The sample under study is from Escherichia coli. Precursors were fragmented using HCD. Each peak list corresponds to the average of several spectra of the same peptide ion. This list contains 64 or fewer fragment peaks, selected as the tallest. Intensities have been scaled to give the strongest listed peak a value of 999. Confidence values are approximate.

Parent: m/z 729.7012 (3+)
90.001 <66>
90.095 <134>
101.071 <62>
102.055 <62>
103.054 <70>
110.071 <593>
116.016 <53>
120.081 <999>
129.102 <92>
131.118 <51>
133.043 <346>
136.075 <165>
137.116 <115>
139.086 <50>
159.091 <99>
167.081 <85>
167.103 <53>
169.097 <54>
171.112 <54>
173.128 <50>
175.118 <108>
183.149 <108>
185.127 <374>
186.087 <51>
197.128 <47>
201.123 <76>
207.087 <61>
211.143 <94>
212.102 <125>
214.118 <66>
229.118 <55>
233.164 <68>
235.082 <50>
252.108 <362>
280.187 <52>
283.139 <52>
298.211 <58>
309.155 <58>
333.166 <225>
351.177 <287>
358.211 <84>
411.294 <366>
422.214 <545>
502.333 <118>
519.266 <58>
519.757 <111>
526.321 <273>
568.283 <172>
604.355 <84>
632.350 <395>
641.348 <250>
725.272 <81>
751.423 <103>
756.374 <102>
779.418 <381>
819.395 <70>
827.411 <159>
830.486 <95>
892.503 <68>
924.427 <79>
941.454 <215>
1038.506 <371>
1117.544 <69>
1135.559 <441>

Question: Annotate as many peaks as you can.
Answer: y1 (185.127) | y2 (298.211) | y3 (411.294) | y4 (526.321) | y5 (641.348) | y6 (756.374) | y7 (827.411) | y8 (941.454) | y9 (1038.506) | y9++ (519.757) | y10 (1135.559) | y10++ (568.283) | b2 (252.108) | b3 (351.177) | b4 (422.214) | b5 (519.266) | b6 (632.350) | b7 (779.418) | b8 (892.503) | y8-NH3 (924.427) | y10-H2O (1117.544) | b2-NH3 (235.082) | b3-H2O (333.166) | a6 (604.355) | a7 (751.423) | int. AP (169.097) | int. VA (171.112) | int. PI-CO (183.149) | int. NA (186.087) | int. DL-CO (201.123) | int. PI (211.143) | int. PN (212.102) | int. NV (214.118) | int. DL (229.118) | int. PNA (283.139) | int. PPN (309.155) | int. PIF (358.211) | H immonium (110.071) | F immonium (120.081) | C(cam) immonium (133.043)

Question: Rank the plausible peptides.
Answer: HNVAPIFIC[+57.0215]PPNADDDLLR[+10.0083], probability 0.99

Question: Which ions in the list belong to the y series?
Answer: y1, y2, y3, y4, y5, y6, y7, y8, y9 and y10.